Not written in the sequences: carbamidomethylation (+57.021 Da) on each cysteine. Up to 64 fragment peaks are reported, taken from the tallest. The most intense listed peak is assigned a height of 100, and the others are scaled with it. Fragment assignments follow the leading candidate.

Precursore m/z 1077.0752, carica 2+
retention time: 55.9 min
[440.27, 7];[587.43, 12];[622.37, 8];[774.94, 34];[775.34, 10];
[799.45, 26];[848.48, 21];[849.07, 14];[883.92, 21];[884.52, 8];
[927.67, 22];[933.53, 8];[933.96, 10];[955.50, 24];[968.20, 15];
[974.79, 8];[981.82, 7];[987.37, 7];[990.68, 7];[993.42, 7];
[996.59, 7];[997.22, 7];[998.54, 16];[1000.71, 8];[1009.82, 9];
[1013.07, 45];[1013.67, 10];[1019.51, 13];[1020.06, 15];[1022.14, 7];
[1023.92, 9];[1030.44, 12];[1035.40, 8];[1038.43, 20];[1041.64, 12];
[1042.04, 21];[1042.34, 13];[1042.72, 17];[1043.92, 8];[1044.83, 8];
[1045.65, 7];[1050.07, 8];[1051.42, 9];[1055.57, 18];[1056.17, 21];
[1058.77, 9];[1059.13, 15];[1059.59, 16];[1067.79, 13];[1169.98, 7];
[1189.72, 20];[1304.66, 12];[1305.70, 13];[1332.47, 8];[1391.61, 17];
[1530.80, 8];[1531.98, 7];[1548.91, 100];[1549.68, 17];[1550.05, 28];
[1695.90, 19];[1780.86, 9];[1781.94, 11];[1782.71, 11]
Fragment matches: 799.45 = y7 | 927.67 = y8 +K | 1042.72 = y9 +D | 1189.72 = y10 +F | 1304.66 = y11 +D | 1548.91 = y13 +PF | 774.94 = y13 2+ | 1695.90 = y14 +F | 848.48 = y14 2+ | 883.92 = y15 2+ +A | 933.53 = y16 2+ +V | 955.50 = b17 2+ | 1530.80 = y13-H2O | 440.27 = b5-H2O | 587.43 = b6-H2O | 1043.92 = y9 M+1 | 1305.70 = y11 M+1
Peptide call: TSVVAFPFDFDKAQSIRPK 99%
Molecular formula: C100H153N25O28
Calculated monoisotopic mass: 2152.1317 Da
Error: +1.9 ppm
Matched intensity: 39%
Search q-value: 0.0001
Observed mass: 2152.136 Da

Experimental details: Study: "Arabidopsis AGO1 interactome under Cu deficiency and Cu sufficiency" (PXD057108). The sample is from Arabidopsis thaliana. The study searches for proteins interacting with ARGONAUTE 1 (AGO1) in Arabidopsis seedlings grown under copper deficiency or copper sufficiency. Twin-Strep-tagged AGO1 complexes from independent transgenic lines were affinity purified and identified by tandem MS, with a TST-GFP line as a control for nonspecific binding. The sample was digested using trypsin. How were the spectra acquired? On Orbitrap Fusion, using CID. Expect fragment mass errors of up to 0.5 m/z.